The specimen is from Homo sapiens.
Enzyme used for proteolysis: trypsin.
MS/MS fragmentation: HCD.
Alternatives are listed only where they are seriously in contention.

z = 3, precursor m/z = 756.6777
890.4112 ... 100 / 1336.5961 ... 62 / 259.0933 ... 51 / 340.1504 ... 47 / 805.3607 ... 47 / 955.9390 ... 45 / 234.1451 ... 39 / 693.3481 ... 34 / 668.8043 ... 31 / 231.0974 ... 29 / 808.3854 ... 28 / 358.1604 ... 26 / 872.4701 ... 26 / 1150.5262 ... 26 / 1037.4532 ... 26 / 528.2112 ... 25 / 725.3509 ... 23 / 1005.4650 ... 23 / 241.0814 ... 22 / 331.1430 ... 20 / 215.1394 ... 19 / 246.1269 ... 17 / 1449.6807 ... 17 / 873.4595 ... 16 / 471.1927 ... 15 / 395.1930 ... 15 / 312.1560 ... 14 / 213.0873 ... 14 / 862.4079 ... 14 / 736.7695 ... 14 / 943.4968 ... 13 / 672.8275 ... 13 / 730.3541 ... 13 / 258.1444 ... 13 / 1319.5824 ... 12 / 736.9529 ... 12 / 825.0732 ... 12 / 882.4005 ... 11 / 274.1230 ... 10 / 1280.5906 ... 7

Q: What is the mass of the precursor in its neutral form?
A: With 1.00728 as the proton mass, (m/z − 1.00728) × 3 = 2267.011 Da.

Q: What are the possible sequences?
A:
1) EEVMGLC[Carbamidomethyl]IGELNDDTRSDSK | 99%

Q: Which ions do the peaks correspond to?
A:
  231.0974 a2+
  234.1451 y2+
  241.0814 b2-H2O+
  246.1269 int(LC[Carbamidomethyl]-CO)
  259.0933 b2+
  274.1230 int(LC[Carbamidomethyl])
  331.1430 int(GLC[Carbamidomethyl])
  340.1504 b3-H2O+
  358.1604 b3+
  471.1927 b4-H2O+
  528.2112 b5-H2O+
  668.8043 y12++
  693.3481 y6+
  725.3509 y13++
  805.3607 y14++
  808.3854 y7+
  890.4112 y16++
  955.9390 y17++
  1005.4650 y18++
  1037.4532 y9+
  1150.5262 y10+
  1319.5824 y12-NH3+
  1336.5961 y12+
  1449.6807 y13+

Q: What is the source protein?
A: Lys-63-specific deubiquitinase BRCC36 (BRCC3, P46736), residues 32 to 51.